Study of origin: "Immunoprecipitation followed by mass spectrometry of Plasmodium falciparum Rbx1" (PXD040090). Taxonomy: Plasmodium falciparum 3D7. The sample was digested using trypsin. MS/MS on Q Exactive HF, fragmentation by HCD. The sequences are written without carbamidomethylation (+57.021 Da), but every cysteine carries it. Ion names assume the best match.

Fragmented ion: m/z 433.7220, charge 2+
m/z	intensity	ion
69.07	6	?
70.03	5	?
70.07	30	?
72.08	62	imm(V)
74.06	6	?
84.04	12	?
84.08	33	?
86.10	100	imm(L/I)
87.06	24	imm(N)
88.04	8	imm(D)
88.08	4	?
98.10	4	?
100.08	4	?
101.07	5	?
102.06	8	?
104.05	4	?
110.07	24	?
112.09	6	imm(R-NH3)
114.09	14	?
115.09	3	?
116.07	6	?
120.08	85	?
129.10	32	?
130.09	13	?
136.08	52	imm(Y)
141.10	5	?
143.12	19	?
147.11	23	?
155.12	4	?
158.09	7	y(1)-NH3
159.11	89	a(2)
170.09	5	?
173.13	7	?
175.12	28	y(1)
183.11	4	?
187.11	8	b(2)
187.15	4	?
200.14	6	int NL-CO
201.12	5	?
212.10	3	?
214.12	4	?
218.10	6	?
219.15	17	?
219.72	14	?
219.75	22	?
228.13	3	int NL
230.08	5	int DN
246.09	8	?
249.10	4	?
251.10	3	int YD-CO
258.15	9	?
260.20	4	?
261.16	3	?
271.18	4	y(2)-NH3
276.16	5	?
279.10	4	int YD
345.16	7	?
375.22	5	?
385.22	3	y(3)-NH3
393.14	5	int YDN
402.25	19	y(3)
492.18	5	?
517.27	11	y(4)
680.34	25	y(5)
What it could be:
#1 SVYDNLR, 90%
Modifications: none; Formula: C37H59N11O13; Mass error: +0.1 ppm; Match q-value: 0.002; Organism: Plasmodium falciparum; Residues the ladder does not order: S1-V2, N5-L6